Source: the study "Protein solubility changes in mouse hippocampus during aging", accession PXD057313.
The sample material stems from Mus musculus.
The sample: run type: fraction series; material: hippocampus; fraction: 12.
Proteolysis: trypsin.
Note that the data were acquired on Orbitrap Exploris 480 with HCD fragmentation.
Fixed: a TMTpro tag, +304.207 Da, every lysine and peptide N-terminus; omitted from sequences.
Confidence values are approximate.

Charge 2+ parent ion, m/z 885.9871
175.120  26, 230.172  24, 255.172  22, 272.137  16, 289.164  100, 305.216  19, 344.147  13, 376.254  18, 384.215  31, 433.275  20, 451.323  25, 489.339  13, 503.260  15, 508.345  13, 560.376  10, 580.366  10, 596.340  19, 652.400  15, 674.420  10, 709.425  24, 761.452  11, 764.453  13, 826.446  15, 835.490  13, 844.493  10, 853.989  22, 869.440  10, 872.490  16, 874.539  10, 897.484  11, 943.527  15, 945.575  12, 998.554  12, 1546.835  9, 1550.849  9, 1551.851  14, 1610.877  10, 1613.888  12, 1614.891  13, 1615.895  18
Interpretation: QYLYAM[Oxidation]TEK - 99%
Molecular formula: C68[13C]14H129N13[15N]4O23S | Calculated mass: 1769.9519 Da | Error: +4.4 ppm | Backbone bonds with an ion: 7 of 8 | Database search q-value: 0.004 | Protein: Plexin-A1 (Plxna1, P70206) | Position in protein: 495-503 | Organism: Mus musculus | Observed mass: 1769.960 Da | Residues the ladder does not order: M6-T7
Peak annotations: 451.323 [y1], 709.425 [b3], 853.989 [precursor-64^2], 433.275 [b1], 305.216 [intact tag], 596.340 [b2], 872.490 [b4], 943.527 [b5], 835.490 [y5-64], 764.453 [y4-64], 998.554 [y6-64], 580.366 [y2], 844.493 [a4]